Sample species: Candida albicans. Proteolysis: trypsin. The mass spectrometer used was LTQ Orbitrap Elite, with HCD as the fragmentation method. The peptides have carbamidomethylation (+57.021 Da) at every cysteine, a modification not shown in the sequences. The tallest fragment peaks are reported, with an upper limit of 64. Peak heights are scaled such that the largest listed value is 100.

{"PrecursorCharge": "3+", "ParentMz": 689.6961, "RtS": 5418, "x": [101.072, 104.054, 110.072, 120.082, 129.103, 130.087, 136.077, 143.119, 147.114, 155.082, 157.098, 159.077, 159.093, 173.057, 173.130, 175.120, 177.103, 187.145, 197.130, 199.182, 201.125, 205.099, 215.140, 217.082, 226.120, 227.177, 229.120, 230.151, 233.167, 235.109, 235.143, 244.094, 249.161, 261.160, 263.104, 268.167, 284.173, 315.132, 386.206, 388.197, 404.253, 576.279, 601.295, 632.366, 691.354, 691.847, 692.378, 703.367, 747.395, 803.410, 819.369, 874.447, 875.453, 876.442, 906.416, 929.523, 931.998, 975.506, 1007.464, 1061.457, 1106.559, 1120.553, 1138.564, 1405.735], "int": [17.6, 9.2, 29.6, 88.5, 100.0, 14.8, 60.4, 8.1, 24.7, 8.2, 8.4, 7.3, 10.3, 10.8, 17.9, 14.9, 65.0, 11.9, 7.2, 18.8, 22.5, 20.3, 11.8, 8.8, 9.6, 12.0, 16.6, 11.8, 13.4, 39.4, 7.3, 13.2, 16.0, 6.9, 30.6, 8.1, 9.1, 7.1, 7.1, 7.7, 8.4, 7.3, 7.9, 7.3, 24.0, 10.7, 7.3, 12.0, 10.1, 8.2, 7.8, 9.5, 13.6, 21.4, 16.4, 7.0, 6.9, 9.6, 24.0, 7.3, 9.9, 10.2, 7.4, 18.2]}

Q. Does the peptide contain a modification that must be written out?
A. Modifications to report: none.

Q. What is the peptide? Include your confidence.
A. GFIDTKPGIYVEDLDKEK, probability 0.99

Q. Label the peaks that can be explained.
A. 120.082 is imm(F), 129.103 is y(1)-H2O, 130.087 is y(1)-NH3, 136.077 is imm(Y), 147.114 is y(1), 177.103 is a(2), 205.099 is b(2), 268.167 is internal PGI, 404.253 is y(3), 632.366 is y(5), 703.367 is y(12)++, 747.395 is y(6), 875.453 is y(15)++, 876.442 is y(7), 929.523 is b(9), 931.998 is y(16)++, 975.506 is y(8), 1120.553 is y(9)-H2O, 1138.564 is y(9), 1405.735 is y(12)